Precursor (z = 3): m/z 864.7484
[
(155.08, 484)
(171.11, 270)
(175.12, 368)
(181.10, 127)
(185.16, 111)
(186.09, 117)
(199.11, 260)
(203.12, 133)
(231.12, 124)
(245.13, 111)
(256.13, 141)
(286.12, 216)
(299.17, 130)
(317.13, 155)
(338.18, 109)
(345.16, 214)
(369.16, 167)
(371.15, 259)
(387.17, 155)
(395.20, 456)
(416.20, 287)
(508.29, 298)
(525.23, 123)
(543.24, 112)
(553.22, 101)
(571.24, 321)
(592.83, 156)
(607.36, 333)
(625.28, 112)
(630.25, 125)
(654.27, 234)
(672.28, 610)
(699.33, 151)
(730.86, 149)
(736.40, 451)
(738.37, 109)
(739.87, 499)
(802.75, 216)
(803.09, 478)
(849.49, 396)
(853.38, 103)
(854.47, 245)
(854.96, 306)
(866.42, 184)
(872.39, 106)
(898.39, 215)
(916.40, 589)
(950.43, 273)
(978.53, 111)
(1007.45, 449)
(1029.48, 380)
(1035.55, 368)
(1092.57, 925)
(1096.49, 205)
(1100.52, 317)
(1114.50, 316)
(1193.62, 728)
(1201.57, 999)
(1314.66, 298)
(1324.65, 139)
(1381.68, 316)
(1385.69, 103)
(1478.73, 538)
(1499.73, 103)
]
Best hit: TPGTDAEPFPTPGMTGGEIEVLGYR
Assignment confidence: very high
Mods: none
Chemical formula: C114H174N28O39S
Calculated monoisotopic mass: 2591.2214 Da
Error: +0.8 ppm
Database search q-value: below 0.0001
Source protein: Isobutyryl-CoA dehydrogenase (SPO0693, Q5LVK7)
Protein positions: 365-389
Organism: Ruegeria pomeroyi
Precursor neutral mass: 2591.223 Da
Residues the ladder does not order: T1-P2, T4-A6, P8-F9, P10-T11
Peak labels:
[
(155.08, 484) <internal PG>
(171.11, 270) <a2>
(175.12, 368) <y1>
(181.10, 127) <b2-H2O>
(185.16, 111) <?>
(186.09, 117) <?>
(199.11, 260) <b2>
(203.12, 133) <?>
(231.12, 124) <?>
(245.13, 111) <internal PF>
(256.13, 141) <b3>
(286.12, 216) <internal PGM>
(299.17, 130) <?>
(317.13, 155) <?>
(338.18, 109) <y2>
(345.16, 214) <?>
(369.16, 167) <?>
(371.15, 259) <internal PGTD>
(387.17, 155) <internal TPGM>
(395.20, 456) <y3>
(416.20, 287) <?>
(508.29, 298) <y4>
(525.23, 123) <b6-H2O>
(543.24, 112) <b6>
(553.22, 101) <?>
(571.24, 321) <internal PGTDAE>
(592.83, 156) <?>
(607.36, 333) <y5>
(625.28, 112) <?>
(630.25, 125) <?>
(654.27, 234) <b7-H2O>
(672.28, 610) <b7>
(699.33, 151) <?>
(730.86, 149) <y14-H2O^2>
(736.40, 451) <y6>
(738.37, 109) <?>
(739.87, 499) <y14^2>
(802.75, 216) <?>
(803.09, 478) <?>
(849.49, 396) <y7>
(853.38, 103) <?>
(854.47, 245) <?>
(854.96, 306) <?>
(866.42, 184) <?>
(872.39, 106) <?>
(898.39, 215) <b9-H2O>
(916.40, 589) <b9>
(950.43, 273) <?>
(978.53, 111) <y8>
(1007.45, 449) <?>
(1029.48, 380) <?>
(1035.55, 368) <y9>
(1092.57, 925) <y10>
(1096.49, 205) <b11-H2O>
(1100.52, 317) <?>
(1114.50, 316) <b11>
(1193.62, 728) <y11>
(1201.57, 999) <?>
(1314.66, 298) <?>
(1324.65, 139) <y12>
(1381.68, 316) <y13>
(1385.69, 103) <?>
(1478.73, 538) <y14>
(1499.73, 103) <?>
]

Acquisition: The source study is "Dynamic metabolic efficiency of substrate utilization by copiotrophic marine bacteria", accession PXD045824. Species in the dataset: Alteromonas macleodii and Ruegeria pomeroyi DSS-3. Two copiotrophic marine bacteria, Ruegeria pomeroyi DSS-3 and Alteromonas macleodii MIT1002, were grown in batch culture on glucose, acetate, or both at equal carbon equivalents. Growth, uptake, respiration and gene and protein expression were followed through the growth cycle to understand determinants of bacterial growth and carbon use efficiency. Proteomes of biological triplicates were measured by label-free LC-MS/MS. Sample details: strain: DSS-3; material: cells; medium: glucose + acetate. Digestion enzyme: trypsin. Tandem mass spectra were obtained on Orbitrap Fusion.